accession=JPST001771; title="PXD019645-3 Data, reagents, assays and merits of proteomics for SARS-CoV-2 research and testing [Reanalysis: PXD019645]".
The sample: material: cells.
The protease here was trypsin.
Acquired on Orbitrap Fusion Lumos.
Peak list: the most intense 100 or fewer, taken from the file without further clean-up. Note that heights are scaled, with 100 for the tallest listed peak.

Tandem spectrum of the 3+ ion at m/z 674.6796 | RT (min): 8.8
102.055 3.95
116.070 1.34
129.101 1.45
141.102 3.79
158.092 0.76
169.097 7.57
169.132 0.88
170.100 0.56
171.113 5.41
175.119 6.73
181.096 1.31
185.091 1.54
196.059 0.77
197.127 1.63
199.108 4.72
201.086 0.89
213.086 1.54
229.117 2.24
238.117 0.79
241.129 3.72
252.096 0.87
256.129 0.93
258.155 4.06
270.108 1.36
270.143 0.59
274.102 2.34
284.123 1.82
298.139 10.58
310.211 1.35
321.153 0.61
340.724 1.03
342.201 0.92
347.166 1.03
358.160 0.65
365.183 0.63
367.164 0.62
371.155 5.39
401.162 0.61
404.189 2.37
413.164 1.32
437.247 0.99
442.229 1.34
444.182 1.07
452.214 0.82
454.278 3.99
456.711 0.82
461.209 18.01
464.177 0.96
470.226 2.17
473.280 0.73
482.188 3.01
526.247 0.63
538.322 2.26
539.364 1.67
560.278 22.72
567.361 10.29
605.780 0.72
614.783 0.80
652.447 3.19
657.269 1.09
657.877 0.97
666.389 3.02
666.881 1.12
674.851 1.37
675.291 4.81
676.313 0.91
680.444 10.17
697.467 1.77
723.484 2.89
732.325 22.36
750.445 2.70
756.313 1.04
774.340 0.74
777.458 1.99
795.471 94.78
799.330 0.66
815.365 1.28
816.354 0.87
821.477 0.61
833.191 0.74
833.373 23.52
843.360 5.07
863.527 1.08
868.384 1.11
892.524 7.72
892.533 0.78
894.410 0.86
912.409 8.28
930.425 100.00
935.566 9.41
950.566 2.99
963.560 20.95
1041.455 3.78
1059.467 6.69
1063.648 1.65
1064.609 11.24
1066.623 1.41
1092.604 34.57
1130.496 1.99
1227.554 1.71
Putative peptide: TRPVILDPAEPTGDVGGGDR
How sure: 99%
Alternative assignments: none
Molecular formula: C85H140N26O31
Theoretical neutral mass: 2021.0178 Da
Share of listed intensity explained: 90%
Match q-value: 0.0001
Neutral mass: 2021.017 Da
Assigned peaks: [(102.055, "E immonium"), (141.102, "internal-PA-CO"), (158.092, "y1-NH3"), (169.097, "internal-PA"), (169.132, "internal-PV-CO"), (170.100, "internal-PA isotope"), (171.113, "internal-PT-CO"), (175.119, "y1"), (181.096, "internal-PT-H2O"), (185.091, "internal-DP-CO"), (197.127, "internal-PV"), (199.108, "internal-PT"), (201.086, "internal-AE"), (213.086, "internal-DP"), (229.117, "internal-LD"), (238.117, "internal-PTG-H2O"), (241.129, "b2-NH3"), (256.129, "internal-PTG"), (258.155, "b2"), (274.102, "internal-TGD"), (284.123, "internal-DPA"), (298.139, "internal-PAE"), (310.211, "internal-PVI"), (340.724, "b6^2+"), (342.201, "internal-ILD"), (347.166, "y3"), (371.155, "internal-PTGD"), (404.189, "y4"), (413.164, "internal-DPAE"), (437.247, "b4-NH3"), (444.182, "y5-NH3"), (454.278, "b4"), (456.711, "y10-H2O^2+"), (461.209, "y5"), (470.226, "internal-PTGDV"), (473.280, "b9-H2O^2+"), (538.322, "internal-PVILD"), (539.364, "a5"), (560.278, "y6"), (567.361, "b5"), (652.447, "a6"), (680.444, "b6"), (732.325, "y8"), (777.458, "b7-H2O"), (795.471, "b7"), (815.365, "y9-H2O"), (816.354, "y9-NH3"), (833.373, "y9"), (892.524, "b8"), (912.409, "y10-H2O"), (930.425, "y10"), (935.566, "a9"), (963.560, "b9"), (1041.455, "y11-H2O"), (1059.467, "y11"), (1064.609, "a10"), (1092.604, "b10"), (1130.496, "y12"), (1227.554, "y13")]